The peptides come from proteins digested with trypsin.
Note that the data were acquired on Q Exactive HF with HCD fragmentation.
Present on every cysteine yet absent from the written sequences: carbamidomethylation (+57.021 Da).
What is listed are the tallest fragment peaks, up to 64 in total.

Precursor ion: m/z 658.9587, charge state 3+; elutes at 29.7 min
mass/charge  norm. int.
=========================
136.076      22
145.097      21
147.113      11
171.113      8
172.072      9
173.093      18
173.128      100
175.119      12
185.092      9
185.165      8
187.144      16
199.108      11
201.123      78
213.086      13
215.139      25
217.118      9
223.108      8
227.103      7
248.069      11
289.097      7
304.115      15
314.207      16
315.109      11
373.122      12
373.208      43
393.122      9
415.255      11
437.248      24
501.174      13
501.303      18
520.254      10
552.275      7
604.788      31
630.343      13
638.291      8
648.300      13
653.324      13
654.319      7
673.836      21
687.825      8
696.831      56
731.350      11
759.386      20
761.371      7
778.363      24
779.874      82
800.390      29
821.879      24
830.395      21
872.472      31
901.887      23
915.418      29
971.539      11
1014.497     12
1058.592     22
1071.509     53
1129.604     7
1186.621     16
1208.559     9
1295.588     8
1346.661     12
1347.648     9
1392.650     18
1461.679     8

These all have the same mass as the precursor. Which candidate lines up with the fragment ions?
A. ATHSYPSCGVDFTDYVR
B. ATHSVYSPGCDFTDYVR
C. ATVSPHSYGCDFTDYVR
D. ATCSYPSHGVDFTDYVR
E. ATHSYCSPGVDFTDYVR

Option D.

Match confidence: almost certain, 99%
Marked peaks:
* 136.076 = imm. Y
* 145.097 = a(2)
* 173.093 = b(2)
* 175.119 = y(1)
* 315.109 = b(3)-H2O
* 437.248 = y(3)
* 552.275 = y(4)
* 604.788 = y(10)^2+
* 648.300 = y(11)^2+
* 653.324 = y(5)
* 687.825 = y(12)-H2O^2+
* 696.831 = y(12)^2+
* 778.363 = y(13)^2+
* 800.390 = y(6)
* 821.879 = y(14)^2+
* 901.887 = y(15)^2+
* 915.418 = y(7)
* 1014.497 = y(8)
* 1071.509 = y(9)
* 1208.559 = y(10)
* 1295.588 = y(11)
* 1392.650 = y(12)
Probable co-eluting peptide: SLLTPDCGASVLEEKPEK [z=3] - y(1) 147.113, b(2) 201.123, b(3) 314.207, y(3) 373.208, b(4) 415.255, y(4) 501.303, y(5) 630.343, y(6) 759.386, y(7) 872.472, y(8) 971.539, y(10) 1129.604, y(11) 1186.621, y(12) 1346.661, y(13) 1461.679